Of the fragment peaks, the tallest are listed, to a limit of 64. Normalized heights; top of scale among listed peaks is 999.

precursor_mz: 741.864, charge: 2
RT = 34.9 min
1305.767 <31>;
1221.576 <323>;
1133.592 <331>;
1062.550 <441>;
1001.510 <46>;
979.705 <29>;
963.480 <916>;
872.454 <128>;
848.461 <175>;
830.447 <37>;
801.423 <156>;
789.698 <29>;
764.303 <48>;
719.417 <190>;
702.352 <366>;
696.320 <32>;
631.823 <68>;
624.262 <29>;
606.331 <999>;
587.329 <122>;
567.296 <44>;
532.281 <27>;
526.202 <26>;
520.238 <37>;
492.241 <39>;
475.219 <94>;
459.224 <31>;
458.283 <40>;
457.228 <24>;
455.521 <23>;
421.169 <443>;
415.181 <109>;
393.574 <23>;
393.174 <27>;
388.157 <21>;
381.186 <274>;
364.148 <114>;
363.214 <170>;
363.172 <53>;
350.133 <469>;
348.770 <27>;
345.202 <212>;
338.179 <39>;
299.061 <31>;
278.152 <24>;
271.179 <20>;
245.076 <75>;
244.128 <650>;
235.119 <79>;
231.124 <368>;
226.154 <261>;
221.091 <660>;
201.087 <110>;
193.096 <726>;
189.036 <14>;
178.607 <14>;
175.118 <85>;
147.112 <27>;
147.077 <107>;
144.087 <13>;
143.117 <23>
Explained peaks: y1+ +Q at 147.077 | y2+ +P at 244.128 | y3+ +H at 381.186 | y5+ +PK at 606.331 | y6+ +I at 719.417 | y7+ +E at 848.461 | y8+ +D at 963.480 | y9+ +V at 1062.550 | y10+ +A at 1133.592 | y10++ at 567.296 | y11++ +E at 631.823 | b2+ +GY at 221.091 | b3+ +E at 350.133 | b4+ +A at 421.169 | b5+ +V at 520.238 | b7+ +DE at 764.303 | y7-H2O+ at 830.447 | b11-H2O+ at 1221.576 | a2+ at 193.096 | a4+ at 393.174 | a5+ at 492.241 | EA internal at 201.087 | PK internal at 226.154 | HP internal at 235.119 | DE internal at 245.076 | PKH internal at 363.214 | YEA internal at 364.148 | EAVD internal at 415.181 | VDEI internal at 457.228
Peptide: GYEAVDEIPKHPQ
Conf.: secure, 99%
Modifications: none
Molecular formula: C66H99N17O22
Intensity explained: 78%
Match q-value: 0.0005
Precursor neutral mass: 1481.713 Da
Termini: one end was not made by the enzyme
Order not fixed by the main ion series: G1-Y2, P9-K10

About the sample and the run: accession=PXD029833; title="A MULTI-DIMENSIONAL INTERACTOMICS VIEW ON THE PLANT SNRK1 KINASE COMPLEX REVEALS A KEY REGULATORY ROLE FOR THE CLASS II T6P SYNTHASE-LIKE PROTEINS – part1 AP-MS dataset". Species: Arabidopsis thaliana. GSrhino tag affinity purification on IgG magnetic beads from total protein extracts (some with DSP cross-linking or digitonin, or TAP), on-bead or in-solution Trypsin/Lys-C digestion, label-free LC-MS/MS on LTQ Orbitrap Velos or Q Exactive. Digestion was done with trypsin.